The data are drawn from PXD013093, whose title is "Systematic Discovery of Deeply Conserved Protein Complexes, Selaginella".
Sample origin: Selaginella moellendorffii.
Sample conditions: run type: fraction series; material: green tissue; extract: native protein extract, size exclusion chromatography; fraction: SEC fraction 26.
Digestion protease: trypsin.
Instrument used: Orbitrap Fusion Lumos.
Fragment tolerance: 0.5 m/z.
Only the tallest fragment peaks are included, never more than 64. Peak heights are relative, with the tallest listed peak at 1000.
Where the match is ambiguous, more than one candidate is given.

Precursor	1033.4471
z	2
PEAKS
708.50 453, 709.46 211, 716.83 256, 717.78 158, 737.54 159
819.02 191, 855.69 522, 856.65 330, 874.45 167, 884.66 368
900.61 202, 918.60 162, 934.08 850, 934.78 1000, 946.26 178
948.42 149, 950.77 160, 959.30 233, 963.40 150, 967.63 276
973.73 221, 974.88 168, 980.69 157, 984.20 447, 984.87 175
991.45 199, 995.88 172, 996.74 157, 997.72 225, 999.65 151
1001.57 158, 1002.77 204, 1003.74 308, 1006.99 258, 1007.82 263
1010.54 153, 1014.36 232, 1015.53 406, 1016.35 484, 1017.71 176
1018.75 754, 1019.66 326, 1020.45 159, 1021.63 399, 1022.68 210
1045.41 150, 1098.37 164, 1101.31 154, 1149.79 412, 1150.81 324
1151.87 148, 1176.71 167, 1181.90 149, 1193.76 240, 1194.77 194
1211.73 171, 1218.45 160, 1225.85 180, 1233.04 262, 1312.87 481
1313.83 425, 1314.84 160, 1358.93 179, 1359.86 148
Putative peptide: GGSFQNYYMYFGGTNFGR
Reliability: very likely
Modified residues: none
Chemical formula: C95H124N24O27S
Precursor mass error: +0.4 ppm
Explained intensity: 33%
Cleavages seen: 5 of 17
Residues whose order the peaks leave open: G1-Y7, G12-R18
Fragment ions:
ion	m/z
y9+	1018.75
y8+	855.69
y11+	1312.87
y7+	708.50
y11+ isotope	1313.83
y10+	1149.79
y8+ isotope	856.65
y9+ isotope	1019.66
y10+ isotope	1150.81
b10-H2O+	1193.76
y7+ isotope	709.46
b8-NH3+	900.61
b10-H2O+ isotope	1194.77
b11+	1358.93
b10+	1211.73
b7-NH3+	737.54
b11+ isotope	1359.86